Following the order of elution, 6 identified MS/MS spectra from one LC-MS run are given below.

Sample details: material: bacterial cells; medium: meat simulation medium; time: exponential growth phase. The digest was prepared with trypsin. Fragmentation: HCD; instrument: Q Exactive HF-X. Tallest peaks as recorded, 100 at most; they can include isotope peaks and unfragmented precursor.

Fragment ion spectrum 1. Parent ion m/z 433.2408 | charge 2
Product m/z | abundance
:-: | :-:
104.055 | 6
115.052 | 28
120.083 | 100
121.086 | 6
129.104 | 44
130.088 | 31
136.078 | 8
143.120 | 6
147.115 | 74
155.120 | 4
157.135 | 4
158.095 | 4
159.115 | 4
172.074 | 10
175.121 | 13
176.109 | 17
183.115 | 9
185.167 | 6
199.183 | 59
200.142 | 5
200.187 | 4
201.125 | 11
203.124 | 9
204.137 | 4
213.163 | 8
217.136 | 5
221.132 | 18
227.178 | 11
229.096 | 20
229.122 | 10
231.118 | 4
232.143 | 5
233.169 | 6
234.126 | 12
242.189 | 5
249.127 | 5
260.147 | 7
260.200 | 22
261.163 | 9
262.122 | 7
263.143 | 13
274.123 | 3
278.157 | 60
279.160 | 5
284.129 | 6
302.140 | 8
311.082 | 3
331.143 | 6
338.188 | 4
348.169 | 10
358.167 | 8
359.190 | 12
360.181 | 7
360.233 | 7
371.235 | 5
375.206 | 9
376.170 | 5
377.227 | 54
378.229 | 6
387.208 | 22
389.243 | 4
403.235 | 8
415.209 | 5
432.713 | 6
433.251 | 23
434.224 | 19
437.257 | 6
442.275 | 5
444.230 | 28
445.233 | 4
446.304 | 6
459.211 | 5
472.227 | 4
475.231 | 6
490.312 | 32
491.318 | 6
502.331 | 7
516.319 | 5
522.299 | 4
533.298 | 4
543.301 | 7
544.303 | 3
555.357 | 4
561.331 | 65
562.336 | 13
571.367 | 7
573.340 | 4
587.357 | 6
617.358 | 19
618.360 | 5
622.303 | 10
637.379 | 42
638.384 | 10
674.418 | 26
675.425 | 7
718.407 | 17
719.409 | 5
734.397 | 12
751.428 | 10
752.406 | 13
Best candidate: FTDIELK - firm
Theoretical neutral mass: 864.4593 Da | Neutral mass: 864.467 Da | Residues the ladder does not order: none
Peak identities:
- 147.115: y1
- 260.200: y2
- 389.243: y3
- 502.331: y4
- 617.358: y5
- 718.407: y6
- 249.127: b2
- 129.104: y1-18
- 130.088: y1-17
- 242.189: y2-18
- 371.235: y3-18
- 231.118: b2-18
- 221.132: a2
- 358.167: internal DIE
- 459.211: internal TDIE
- 120.083: F immonium
- 121.086: F immonium iso1
- 618.360: y5 iso1
- 719.409: y6 iso1

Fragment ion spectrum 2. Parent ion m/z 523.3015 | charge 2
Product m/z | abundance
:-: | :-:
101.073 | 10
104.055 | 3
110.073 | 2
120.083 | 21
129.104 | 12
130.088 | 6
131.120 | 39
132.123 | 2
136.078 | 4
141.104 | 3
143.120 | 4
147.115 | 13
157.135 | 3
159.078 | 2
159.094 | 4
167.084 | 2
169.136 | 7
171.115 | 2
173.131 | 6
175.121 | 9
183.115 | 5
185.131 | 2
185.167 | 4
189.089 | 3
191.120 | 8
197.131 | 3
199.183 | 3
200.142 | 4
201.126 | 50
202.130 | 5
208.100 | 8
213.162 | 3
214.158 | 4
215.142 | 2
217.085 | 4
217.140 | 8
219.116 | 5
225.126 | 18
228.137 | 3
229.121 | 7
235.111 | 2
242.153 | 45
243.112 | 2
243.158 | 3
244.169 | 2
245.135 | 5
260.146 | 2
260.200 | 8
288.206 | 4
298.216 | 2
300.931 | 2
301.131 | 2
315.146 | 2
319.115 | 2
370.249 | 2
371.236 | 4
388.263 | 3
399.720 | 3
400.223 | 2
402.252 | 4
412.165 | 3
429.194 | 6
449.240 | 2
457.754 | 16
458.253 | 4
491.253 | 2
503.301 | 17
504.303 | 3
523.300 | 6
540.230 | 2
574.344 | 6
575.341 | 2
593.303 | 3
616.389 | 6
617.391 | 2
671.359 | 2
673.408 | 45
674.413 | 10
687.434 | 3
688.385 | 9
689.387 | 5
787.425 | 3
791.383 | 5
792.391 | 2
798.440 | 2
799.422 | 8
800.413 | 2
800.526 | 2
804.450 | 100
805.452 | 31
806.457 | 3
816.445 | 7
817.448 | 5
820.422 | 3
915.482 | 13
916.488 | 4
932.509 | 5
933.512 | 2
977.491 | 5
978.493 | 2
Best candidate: LQMGLTNIR - firm
Theoretical neutral mass: 1044.5750 Da | Neutral mass: 1044.588 Da | Residues the ladder does not order: none
Peak identities:
- 175.121: y1
- 288.206: y2
- 402.252: y3
- 503.301: y4
- 616.389: y5
- 673.408: y6
- 804.450: y7
- 932.509: y8
- 242.153: b2
- 787.425: y7-17
- 915.482: y8-17
- 457.754: y8-18^2+
- 225.126: b2-17
- 214.158: a2
- 523.300: parent^2+
- 143.120: internal GL-28
- 171.115: internal GL
- 197.131: internal LT-18
- 200.142: internal NI-28
- 215.142: internal LT
- 228.137: internal NI
- 101.073: Q immonium
- 104.055: M immonium
- 243.158: b2 iso1
- 458.253: y8-18^2+ iso1
- 504.303: y4 iso1
- 617.391: y5 iso1
- 674.413: y6 iso1
- 805.452: y7 iso1
- 806.457: y7 iso2
- 916.488: y8-17 iso1
- 933.512: y8 iso1

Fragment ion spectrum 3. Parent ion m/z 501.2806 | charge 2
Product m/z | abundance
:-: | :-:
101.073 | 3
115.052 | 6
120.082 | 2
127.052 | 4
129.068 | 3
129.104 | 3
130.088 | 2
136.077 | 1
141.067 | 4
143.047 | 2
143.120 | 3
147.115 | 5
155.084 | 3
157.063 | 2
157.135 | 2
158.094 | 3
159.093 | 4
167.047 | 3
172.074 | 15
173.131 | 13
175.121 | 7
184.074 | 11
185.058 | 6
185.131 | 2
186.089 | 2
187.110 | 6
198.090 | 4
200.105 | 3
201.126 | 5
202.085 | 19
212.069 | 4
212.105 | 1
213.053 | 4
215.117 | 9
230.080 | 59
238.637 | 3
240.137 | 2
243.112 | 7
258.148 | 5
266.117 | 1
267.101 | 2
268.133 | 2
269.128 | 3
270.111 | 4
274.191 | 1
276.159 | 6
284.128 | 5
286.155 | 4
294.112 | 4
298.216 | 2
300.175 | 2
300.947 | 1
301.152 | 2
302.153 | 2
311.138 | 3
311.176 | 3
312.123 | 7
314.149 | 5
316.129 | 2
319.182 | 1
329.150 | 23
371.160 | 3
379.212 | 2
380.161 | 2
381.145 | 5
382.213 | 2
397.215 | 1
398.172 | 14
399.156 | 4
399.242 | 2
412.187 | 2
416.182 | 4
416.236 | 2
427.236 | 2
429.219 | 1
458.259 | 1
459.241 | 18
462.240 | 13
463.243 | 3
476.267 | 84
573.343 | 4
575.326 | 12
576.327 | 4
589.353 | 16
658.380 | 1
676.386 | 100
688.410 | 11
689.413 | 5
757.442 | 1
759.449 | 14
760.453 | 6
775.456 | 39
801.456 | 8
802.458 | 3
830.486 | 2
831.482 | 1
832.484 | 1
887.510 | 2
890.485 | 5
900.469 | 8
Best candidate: GGGAALLWEK - firm
Theoretical neutral mass: 1000.5342 Da | Neutral mass: 1000.547 Da | Residues the ladder does not order: none
Peak identities:
- 147.115: y1
- 276.159: y2
- 462.240: y3
- 575.326: y4
- 688.410: y5
- 759.449: y6
- 830.486: y7
- 887.510: y8
- 115.052: b2
- 172.074: b3
- 243.112: b4
- 314.149: b5
- 427.236: b6
- 129.104: y1-18
- 130.088: y1-17
- 258.148: y2-18
- 215.117: a4
- 286.155: a5
- 399.242: a6
- 159.093: W immonium
- 463.243: y3 iso1
- 576.327: y4 iso1
- 689.413: y5 iso1
- 760.453: y6 iso1
- 831.482: y7 iso1

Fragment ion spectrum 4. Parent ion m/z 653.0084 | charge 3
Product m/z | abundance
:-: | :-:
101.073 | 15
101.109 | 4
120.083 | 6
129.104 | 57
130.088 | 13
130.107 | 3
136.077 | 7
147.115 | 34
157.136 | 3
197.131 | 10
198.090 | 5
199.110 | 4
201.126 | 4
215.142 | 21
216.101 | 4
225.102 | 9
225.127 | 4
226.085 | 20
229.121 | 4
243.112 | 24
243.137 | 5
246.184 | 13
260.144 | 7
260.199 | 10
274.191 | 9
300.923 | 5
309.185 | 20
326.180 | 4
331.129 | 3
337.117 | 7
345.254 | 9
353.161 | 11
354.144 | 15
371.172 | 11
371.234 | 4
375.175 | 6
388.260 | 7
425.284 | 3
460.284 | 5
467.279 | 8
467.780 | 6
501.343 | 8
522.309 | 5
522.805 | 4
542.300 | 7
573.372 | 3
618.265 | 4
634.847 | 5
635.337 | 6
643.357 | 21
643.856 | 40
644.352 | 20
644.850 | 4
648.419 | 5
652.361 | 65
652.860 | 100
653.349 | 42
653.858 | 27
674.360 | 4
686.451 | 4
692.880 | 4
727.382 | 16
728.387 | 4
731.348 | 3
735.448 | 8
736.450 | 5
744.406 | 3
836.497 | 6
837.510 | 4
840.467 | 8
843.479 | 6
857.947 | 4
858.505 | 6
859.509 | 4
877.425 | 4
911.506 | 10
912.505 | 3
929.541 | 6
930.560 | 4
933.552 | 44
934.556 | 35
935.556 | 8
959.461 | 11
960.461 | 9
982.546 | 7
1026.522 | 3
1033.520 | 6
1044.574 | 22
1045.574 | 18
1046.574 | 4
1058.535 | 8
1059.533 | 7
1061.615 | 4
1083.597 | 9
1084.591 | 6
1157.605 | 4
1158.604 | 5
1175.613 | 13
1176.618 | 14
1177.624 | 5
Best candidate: ELTNDSTITAAIGSHIADK - firm
Theoretical neutral mass: 1955.9800 Da | Protein match: Glutamine synthetase (glnA, A0A9Q3XSG2) | Position in protein: 402-420 | Taxon: Leuconostoc gasicomitatum | Neutral mass: 1956.003 Da | Residues the ladder does not order: E1-L2, T3-D5, S6-I8, G13-D18
Peak identities:
- 147.115: y1
- 727.382: y7
- 840.467: y8
- 911.506: y9
- 982.546: y10
- 1083.597: y11
- 542.300: y11^2+
- 692.880: y14^2+
- 857.947: y17^2+
- 243.137: b2
- 129.104: y1-18
- 130.088: y1-17
- 225.127: b2-18
- 215.142: a2
- 101.109: K immonium
- 130.107: y1-18 iso1
- 728.387: y7 iso1
- 912.505: y9 iso1
- 1084.591: y11 iso1
Another precursor seems to contribute: QNQPTSFLQIK [z=2] - b2 243.112, y2 260.199, b3 371.172, y3 388.260, y4 501.343, y5 648.419, y6 735.448, y7 836.497, y8 933.552, y9 1061.615, b10 1157.605

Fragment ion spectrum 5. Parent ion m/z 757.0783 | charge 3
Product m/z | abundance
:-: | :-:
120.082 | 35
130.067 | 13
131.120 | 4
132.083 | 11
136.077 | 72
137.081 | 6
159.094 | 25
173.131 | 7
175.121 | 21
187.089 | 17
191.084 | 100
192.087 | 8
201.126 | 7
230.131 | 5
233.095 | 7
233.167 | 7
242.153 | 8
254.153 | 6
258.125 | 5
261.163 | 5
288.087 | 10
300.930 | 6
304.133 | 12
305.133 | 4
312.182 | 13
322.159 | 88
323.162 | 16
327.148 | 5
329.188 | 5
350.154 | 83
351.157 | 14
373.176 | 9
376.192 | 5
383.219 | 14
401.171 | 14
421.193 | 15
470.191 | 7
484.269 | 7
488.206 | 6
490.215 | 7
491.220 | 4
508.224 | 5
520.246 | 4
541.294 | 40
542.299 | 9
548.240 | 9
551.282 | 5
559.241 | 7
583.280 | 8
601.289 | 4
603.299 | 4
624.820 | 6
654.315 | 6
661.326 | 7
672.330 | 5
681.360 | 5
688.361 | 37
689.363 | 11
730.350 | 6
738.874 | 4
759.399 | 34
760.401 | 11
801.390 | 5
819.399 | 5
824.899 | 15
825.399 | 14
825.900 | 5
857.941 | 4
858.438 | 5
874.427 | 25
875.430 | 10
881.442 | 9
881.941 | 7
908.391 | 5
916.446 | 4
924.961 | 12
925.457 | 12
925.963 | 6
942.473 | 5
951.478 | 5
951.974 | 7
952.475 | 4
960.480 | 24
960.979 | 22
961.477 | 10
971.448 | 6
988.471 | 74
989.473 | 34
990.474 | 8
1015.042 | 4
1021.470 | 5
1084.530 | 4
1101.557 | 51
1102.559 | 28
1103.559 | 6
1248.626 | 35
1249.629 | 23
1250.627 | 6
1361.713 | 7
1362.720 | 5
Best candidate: LQSLIAAQQQFVSDVSHELR - good
Theoretical neutral mass: 2268.1862 Da | Neutral mass: 2268.213 Da | Residues the ladder does not order: L1-Q2, A6-V12, S13-L19
Peak identities:
- 175.121: y1
- 942.473: y8
- 857.941: y15^2+
- 242.153: b2
- 329.188: b3
- 120.082: F immonium
- 858.438: y15^2+ iso1
Another precursor seems to contribute: YWASLGDDLFINDAFGTAHR [z=3] - y2 312.182, b2 350.154, y3 383.219, b3 421.193, y4 484.269, b4 508.224, y5 541.294, y6 688.361, y7 759.399, y8 874.427, b8 908.391, y9 988.471, b9 1021.470, y10 1101.557, y11 1248.626, y12 1361.713

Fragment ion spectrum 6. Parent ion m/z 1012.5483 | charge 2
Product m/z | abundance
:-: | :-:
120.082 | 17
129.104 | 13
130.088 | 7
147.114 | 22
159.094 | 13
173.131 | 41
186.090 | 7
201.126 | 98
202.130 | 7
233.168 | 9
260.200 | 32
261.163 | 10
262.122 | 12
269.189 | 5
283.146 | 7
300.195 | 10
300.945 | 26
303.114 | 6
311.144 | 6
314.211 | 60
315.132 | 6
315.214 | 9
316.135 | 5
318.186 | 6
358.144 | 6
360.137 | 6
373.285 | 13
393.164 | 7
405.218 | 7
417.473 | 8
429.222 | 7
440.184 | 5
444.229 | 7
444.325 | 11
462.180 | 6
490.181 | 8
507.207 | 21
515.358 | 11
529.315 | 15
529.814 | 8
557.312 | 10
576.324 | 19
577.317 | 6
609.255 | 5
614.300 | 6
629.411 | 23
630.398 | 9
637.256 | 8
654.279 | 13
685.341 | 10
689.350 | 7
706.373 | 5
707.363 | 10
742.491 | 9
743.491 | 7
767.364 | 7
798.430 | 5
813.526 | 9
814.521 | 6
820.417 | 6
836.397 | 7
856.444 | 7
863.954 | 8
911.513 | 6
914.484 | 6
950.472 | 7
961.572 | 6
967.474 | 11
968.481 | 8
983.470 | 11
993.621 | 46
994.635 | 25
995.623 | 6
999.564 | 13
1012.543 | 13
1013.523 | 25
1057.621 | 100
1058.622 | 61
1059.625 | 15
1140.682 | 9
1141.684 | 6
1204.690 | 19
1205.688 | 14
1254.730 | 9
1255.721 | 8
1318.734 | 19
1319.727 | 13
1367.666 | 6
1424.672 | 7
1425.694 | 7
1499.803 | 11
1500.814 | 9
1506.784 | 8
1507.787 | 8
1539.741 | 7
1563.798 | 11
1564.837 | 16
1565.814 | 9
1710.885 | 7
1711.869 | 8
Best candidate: SIIFGGMNFPM(ox)ALNAAILK - firm
Theoretical neutral mass: 2023.0635 Da | Neutral mass: 2023.082 Da | Residues the ladder does not order: S1-I2, G6-M7, P10-M11
Peak identities:
- 147.114: y1
- 260.200: y2
- 373.285: y3
- 444.325: y4
- 515.358: y5
- 629.411: y6
- 742.491: y7
- 813.526: y8
- 1057.621: y10
- 529.315: y10^2+
- 1204.690: y11
- 1318.734: y12
- 1506.784: y14
- 1563.798: y15
- 1710.885: y16
- 201.126: b2
- 314.211: b3
- 706.373: b7
- 820.417: b8
- 967.474: b9
- 129.104: y1-18
- 130.088: y1-17
- 993.621: y10-64
- 1254.730: y12-64
- 557.312: b6-18
- 173.131: a2
- 186.090: internal NA
- 233.168: internal IF-28
- 261.163: internal IF
- 262.122: internal NF
- 303.114: internal GMN
- 316.135: internal PM(ox)A
- 318.186: internal IFG
- 360.137: internal GGMN
- 393.164: internal MNF
- 429.222: internal PM(ox)AL
- 614.300: internal PM(ox)ALNA
- 120.082: F immonium
- 202.130: b2 iso1
- 315.214: b3 iso1
- 529.814: y10^2+ iso1
- 743.491: y7 iso1
- 968.481: b9 iso1
- 1058.622: y10 iso1
- 1059.625: y10 iso2
- 1205.688: y11 iso1
- 1319.727: y12 iso1
- 1507.787: y14 iso1